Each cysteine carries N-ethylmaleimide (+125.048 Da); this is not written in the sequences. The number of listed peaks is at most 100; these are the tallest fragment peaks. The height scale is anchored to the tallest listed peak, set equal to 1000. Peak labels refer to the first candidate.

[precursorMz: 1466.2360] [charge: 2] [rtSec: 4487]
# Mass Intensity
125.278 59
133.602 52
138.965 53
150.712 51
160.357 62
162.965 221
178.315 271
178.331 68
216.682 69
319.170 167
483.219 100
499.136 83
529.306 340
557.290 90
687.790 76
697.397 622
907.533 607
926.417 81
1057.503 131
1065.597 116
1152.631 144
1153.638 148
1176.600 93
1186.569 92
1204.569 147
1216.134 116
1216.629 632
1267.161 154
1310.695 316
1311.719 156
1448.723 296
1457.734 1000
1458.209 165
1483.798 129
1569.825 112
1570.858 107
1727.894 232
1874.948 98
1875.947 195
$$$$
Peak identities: y(3) = 319.170; y(5) = 529.306; y(7) = 697.397; y(9) = 907.533; y(11) = 1065.597; y(12) = 1152.631; y(14) = 1310.695; y(17) = 1569.825; y(19) = 1727.894; y(20) = 1874.948; y(26)(2+) = 1216.134; b(12) = 1057.503; b(13) = 1204.569; b(6)-H2O = 483.219; b(11)-H2O = 926.417; b(13)-H2O = 1186.569; precursor-NH3(2+) = 1457.734; internal PSTSAL = 557.290; y(12) isotope = 1153.638; y(20) isotope = 1875.947
Top candidate: GPSASTPSTSALFGTSTASASGTPLPAPIGSR, probability 0.90
Modifications: none | Share of listed intensity explained: 63% | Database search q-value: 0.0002 | Measured neutral mass: 2930.457 Da

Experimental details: The study covers Yarrowia lipolytica and Rhodotorula toruloides. Experimental condition: strain: IFO0880; material: cells; method: label-free data-dependent acquisition, Orbitrap Fusion Lumos. For digestion, trypsin was used. Fragmentation: HCD.